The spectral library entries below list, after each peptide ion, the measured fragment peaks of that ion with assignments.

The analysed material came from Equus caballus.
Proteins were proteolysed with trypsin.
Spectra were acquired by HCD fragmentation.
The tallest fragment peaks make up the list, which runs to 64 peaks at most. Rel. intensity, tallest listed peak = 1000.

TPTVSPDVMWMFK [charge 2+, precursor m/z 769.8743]
147.1128: 426 (y1),
153.1023: 79,
155.0812: 79,
155.1177: 88,
159.0916: 528 (Imm-W),
171.1129: 808 (a2),
173.1284: 482 (int(TV-28)),
175.1192: 92,
181.0972: 479 (b2-18),
183.1129: 94 (int(TV-18)),
185.0921: 145 (int(SP)),
187.1074: 140 (int(VS)),
199.1078: 1000 (b2),
201.1234: 268 (int(TV)),
213.0871: 252 (int(PD)),
215.1386: 104,
223.1082: 91,
227.1019: 86,
238.1183: 133,
256.1284: 193,
264.1337: 180,
276.1693: 79 (y2-18),
280.1654: 231 (int(PTV-18)),
282.1449: 723 (b3-18),
288.1562: 81 (int(TVS)),
290.1319: 114 (int(MW-28)),
294.1813: 542 (y2),
298.1762: 105 (int(PTV)),
300.1190: 156 (int(SPD)),
300.1558: 377 (b3),
312.1551: 448 (int(PDV)),
318.1262: 322 (int(MW)),
363.2025: 99,
367.1972: 97,
371.1922: 81,
381.2150: 184 (b4-18),
385.2083: 111 (int(PTVS)),
399.1847: 233 (int(VSPD)),
415.2016: 107,
417.1945: 95 (int(VMW)),
425.2218: 358 (y3),
443.1943: 249 (int(PDVM)),
449.1664: 142 (int(MWM)),
468.2470: 79 (b5-18),
486.2560: 107 (b5),
512.2180: 79,
527.2463: 96 (y8^2),
530.2304: 209,
601.2801: 165,
611.3002: 543 (y4),
629.2738: 228 (int(PDVMW)),
688.3168: 99,
698.3090: 94,
716.3047: 208,
742.3405: 308 (y5),
760.3126: 162 (int(PDVMWM)),
841.4090: 258 (y6),
956.4349: 117 (y7),
1053.4932: 499 (y8),
1055.4755: 129,
1140.5212: 417 (y9),
1142.5082: 133,
1239.5873: 155 (y10),
1340.6373: 127 (y11)
ID confidence: 99%

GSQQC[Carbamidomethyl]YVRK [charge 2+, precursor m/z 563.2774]
145.0605: 124 (b2),
146.0920: 90,
147.1130: 160 (y1),
158.2180: 65,
175.1191: 330,
181.0958: 72,
197.1287: 112,
198.0853: 97,
214.1557: 154,
222.9618: 77,
238.0809: 112,
240.0979: 108,
255.1083: 145 (b3-18),
257.1240: 101 (int(QQ)),
272.1379: 78,
303.2137: 352 (y2),
335.7809: 83,
383.1031: 153,
402.2826: 372 (y3),
418.7044: 145 (y6-17^2),
437.2498: 138,
473.7341: 98,
474.2311: 109,
482.2459: 106,
482.7404: 368 (y7-17^2),
565.3465: 583 (y4),
597.2825: 406,
725.3773: 939 (y5),
836.4105: 139 (y6-17),
853.4366: 1000 (y6),
964.4650: 132 (y7-17),
981.4916: 123 (y7),
1131.5410: 85
ID confidence: 99%

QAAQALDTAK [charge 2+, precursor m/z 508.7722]
141.0658: 158,
147.1129: 920 (y1),
154.0974: 586,
155.0814: 759,
157.1332: 258 (int(AL-28)),
158.0924: 194,
166.0980: 330,
169.0609: 220,
172.1076: 542 (a2),
175.1192: 971,
182.0923: 561 (b2-18),
183.0762: 505 (b2-17),
185.1289: 150 (int(AL)),
186.0873: 367,
195.0882: 185,
200.1028: 880 (b2),
200.1392: 166 (y2-18),
211.1190: 147,
218.1502: 546 (y2),
226.1192: 352,
239.1139: 226,
247.6453: 499,
253.1296: 215 (b3-18),
254.1129: 406 (b3-17),
271.1398: 697 (b3),
287.1348: 165,
319.1975: 971 (y3),
338.1827: 161,
364.7005: 230 (y7-18^2),
372.2247: 144,
381.1856: 294 (b4-18),
382.1697: 261 (b4-17),
383.1910: 162,
387.7232: 660,
434.2223: 667 (y4),
444.2459: 142,
452.2241: 434 (b5-18),
453.2137: 214 (b5-17),
477.2565: 168,
491.7490: 189,
494.2816: 168,
499.7684: 345 (p-18^2),
500.2631: 353 (p-17^2),
500.7557: 230,
547.3100: 450 (y5),
555.3346: 152,
565.3112: 149 (b6-18),
592.2847: 157,
600.3392: 186 (y6-18),
618.3463: 1000 (y6),
626.3709: 246,
643.3001: 181,
671.3813: 176,
680.3362: 648 (b7-18),
693.8223: 141,
694.3211: 149,
698.8173: 145,
729.3790: 764 (y7-17),
746.4036: 169 (y7),
781.3861: 157 (b8-18),
806.3813: 150,
817.4421: 484 (y8),
849.3875: 201,
1012.4415: 174
ID confidence: 99%